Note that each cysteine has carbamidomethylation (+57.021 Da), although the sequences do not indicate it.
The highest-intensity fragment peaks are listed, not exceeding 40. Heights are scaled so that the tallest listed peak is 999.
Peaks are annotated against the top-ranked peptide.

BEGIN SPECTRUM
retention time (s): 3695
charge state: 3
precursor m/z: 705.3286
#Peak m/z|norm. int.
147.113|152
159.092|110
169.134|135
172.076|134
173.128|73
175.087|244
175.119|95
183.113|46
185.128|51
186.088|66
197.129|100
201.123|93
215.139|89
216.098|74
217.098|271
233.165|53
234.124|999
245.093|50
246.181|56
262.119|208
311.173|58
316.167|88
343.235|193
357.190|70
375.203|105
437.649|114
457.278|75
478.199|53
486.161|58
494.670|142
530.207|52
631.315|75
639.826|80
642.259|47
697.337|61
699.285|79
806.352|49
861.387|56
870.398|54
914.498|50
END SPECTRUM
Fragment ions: a2 234.124 | b2 262.119 | y3 343.235 | y1 147.113 | int. PV-CO 169.134 | b3 375.203 | int. PV 197.129 | int. LS 201.123 | y11++ 639.826 | y4 457.278 | y11-NH3++ 631.315 | int. SQ 216.098 | int. LS-CO 173.128 | b3-H2O 357.190 | y12++ 697.337 | int. NPV 311.173 | y16-H2O++ 861.387 | y2 246.181 | y16++ 870.398 | b2-NH3 245.093 | int. LS-H2O 183.113
Proposed sequence: NFLSGSDDNVISQIENPVK with a calcium ion in place of two protons (+37.947 Da) (unlocalised) [0.40]
Neutral mass: 2112.964 Da

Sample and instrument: Enzyme: trypsin. The technique used to fragment the peptides was HCD.